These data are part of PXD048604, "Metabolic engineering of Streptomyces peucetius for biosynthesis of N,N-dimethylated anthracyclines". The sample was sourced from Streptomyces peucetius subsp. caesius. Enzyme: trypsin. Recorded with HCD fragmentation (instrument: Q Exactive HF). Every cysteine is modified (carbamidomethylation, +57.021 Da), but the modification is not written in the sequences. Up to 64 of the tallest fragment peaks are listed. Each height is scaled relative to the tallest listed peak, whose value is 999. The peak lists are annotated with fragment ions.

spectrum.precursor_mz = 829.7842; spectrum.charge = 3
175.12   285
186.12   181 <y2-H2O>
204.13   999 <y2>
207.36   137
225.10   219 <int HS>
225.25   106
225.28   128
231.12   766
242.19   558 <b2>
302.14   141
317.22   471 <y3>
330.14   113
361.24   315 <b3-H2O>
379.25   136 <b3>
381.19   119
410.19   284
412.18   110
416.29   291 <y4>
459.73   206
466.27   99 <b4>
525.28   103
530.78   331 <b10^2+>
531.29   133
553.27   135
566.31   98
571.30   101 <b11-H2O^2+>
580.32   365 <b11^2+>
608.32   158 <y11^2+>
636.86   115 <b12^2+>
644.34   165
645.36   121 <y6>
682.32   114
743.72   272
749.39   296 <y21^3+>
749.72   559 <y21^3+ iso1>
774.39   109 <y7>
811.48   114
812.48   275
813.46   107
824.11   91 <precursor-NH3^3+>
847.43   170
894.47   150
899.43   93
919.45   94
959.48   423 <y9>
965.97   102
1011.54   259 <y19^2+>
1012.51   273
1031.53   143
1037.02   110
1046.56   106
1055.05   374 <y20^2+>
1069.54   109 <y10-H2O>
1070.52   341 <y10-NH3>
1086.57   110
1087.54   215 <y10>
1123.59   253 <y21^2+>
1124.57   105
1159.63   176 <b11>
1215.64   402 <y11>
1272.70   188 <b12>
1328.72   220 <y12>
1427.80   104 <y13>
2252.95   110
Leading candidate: LKHSGASLHEVIKQGQENDVIGK
Match probability: 99%
Close rivals: none
PTMs: none; Formula: C107H179N33O35; Intensity explained: 61%; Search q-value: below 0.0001; From protein: Integration host factor (OGH68_06040, A0ABY6I266); Position in protein: 32-54; Species: Streptomyces peucetius